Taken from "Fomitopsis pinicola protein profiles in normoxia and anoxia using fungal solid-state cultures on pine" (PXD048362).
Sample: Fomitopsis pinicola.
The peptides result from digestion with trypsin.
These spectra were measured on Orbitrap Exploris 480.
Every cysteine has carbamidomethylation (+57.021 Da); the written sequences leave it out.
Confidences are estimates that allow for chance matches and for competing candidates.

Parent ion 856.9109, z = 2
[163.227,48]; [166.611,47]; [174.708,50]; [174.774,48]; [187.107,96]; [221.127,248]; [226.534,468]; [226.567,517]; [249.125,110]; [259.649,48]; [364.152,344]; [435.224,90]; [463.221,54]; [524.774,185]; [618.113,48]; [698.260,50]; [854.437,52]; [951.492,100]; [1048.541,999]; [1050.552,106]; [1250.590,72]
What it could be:
* TFDVSDPPSGTTYLGR (90%)
Mods: none; Mass error: +1.1 ppm; Intensity explained: 62%; Backbone bonds with an ion: 6 of 15; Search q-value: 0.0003; Precursor neutral mass: 1711.807 Da; Order not shown by the fragments: T1-F2, S5-D6, S9-R16
Matched peaks: y8 at 854.44 | y9 +P at 951.49 | y10 +P at 1048.54 | y10^2 at 524.77 | y12 +SD at 1250.59 | b2 +TF at 249.13 | b3 +D at 364.15 | b4 +V at 463.22 | a2 at 221.13 | a4 at 435.22 | internal-VS at 187.11